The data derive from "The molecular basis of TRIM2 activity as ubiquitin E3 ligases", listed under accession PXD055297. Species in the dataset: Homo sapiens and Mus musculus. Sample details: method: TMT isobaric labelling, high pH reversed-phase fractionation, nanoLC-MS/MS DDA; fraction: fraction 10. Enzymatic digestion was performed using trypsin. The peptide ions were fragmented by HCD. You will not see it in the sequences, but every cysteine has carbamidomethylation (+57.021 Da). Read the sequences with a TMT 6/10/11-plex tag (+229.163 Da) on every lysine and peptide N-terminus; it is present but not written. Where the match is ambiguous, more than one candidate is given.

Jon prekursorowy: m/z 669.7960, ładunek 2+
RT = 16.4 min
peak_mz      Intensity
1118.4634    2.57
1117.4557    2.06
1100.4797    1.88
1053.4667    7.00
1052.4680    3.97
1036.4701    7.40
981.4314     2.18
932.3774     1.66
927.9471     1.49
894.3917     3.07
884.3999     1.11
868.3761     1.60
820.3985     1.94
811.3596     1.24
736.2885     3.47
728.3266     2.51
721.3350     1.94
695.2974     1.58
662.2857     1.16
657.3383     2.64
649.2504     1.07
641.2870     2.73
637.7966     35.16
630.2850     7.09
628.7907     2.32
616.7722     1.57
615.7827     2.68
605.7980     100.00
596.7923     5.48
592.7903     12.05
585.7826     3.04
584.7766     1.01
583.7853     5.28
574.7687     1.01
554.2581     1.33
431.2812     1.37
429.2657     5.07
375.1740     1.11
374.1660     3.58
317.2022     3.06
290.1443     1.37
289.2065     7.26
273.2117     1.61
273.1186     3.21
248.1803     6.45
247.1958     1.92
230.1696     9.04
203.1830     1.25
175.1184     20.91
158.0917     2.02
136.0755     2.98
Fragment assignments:
| m/z | ion |
|---|---|
| 136.08 | Y immonium |
| 158.09 | y1-NH3 |
| 175.12 | y1 |
| 230.17 | intact tag |
| 273.12 | y2-NH3 |
| 289.21 | a1 |
| 290.14 | y2 |
| 317.20 | b1 |
| 374.17 | y3-NH3 |
| 554.26 | y4 |
| 637.80 | p-CH4SO++ |
| 641.29 | y5 |
| 721.34 | b5-CH4SO |
| 728.33 | y6 |
| 811.36 | y7-CH4SO |
| 884.40 | b6-CH4SO |
| 1100.48 | b8-CH4SO |
Likeliest peptide: SM(ox)M(ox)SSYTDR [firm, 99%]
Mods: oxidation on M2 and oxidation on M3
Calculated monoisotopic mass: 1337.5794 Da
Error: -1.5 ppm
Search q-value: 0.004
Protein match: Protein SON (Son, Q9QX47)
Observed mass: 1337.577 Da
Residues whose order the peaks leave open: Y6-T7